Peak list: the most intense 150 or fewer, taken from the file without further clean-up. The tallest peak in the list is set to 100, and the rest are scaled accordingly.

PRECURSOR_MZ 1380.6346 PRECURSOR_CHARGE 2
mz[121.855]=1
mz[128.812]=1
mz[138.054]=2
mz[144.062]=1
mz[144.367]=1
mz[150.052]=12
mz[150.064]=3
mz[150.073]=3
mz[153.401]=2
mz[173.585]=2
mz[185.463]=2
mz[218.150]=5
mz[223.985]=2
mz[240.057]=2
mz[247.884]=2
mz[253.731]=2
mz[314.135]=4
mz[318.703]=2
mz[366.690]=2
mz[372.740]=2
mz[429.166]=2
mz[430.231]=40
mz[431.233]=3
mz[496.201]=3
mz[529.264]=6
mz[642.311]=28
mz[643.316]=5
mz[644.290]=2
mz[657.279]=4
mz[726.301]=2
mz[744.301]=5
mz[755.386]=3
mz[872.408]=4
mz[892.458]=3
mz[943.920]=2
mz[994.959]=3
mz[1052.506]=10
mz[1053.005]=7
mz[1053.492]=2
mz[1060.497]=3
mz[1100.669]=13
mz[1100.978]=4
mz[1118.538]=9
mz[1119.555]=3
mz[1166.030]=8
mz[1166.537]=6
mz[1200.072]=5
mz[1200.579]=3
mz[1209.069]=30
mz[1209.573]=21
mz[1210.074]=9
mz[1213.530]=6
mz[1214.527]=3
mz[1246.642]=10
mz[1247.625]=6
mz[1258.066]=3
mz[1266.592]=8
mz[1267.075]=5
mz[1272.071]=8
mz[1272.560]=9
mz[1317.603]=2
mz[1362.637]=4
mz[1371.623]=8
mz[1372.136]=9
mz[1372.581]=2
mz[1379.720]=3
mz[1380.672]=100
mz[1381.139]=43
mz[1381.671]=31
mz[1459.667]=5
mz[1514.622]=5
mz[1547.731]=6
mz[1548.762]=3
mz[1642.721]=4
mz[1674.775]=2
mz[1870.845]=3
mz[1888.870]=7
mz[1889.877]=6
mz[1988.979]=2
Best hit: IDDPTDSKPEDWDKPEHIPDPDAK
Confidence in the match: 99%
Next best: none
Mods: none
Monoisotopic mass: 2759.2562 Da
Explained intensity: 51%
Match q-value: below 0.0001
Precursor neutral mass: 2759.255 Da
Order not fixed by the main ion series: I1-D2, P4-D6, P9-D11, W12-D13, P15-E16, P19-D20, P21-D22, A23-K24
Marked peaks:
mz,ion
430.231,y4
1209.069,y21^2+
642.311,y6
1209.573,y21^2+ iso1
1052.506,y18^2+
1246.642,y11
1372.136,parent-H2O^2+ iso1
1210.074,y21^2+ iso2
1118.538,y10
1266.592,y22^2+
1371.623,parent-H2O^2+
1272.071,b22^2+
1166.030,b20^2+
1888.870,y16
1053.005,y18^2+ iso1
1889.877,y16 iso1
1166.537,b20^2+ iso1
1547.731,y13
529.264,internal PTDSK
1213.530,b11
1514.622,b13
1200.072,y21-H2O^2+
744.301,b7
643.316,y6 iso1
218.150,y2
872.408,b8
314.135,internal DPT
1642.721,b14
657.279,b6
1258.066,y22-NH3^2+
1214.527,b11 iso1
892.458,y8
755.386,y7
1200.579,y21-H2O^2+ iso1
431.233,y4 iso1
1870.845,y16-H2O
429.166,internal DDPT
726.301,b7-H2O

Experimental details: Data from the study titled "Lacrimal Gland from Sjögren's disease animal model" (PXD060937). Biological source: Mus musculus. Lacrimal glands lysed in 8 M urea buffer, sonicated; 200 µg protein digested with trypsin/Lys-C on S-Trap; nanoLC (C18, 120 min gradient) on Orbitrap Fusion, DDA top-20 HCD, label-free quantitation. The proteins had been digested by trypsin. The spectra come from Orbitrap Fusion ETD, and fragmentation was by HCD.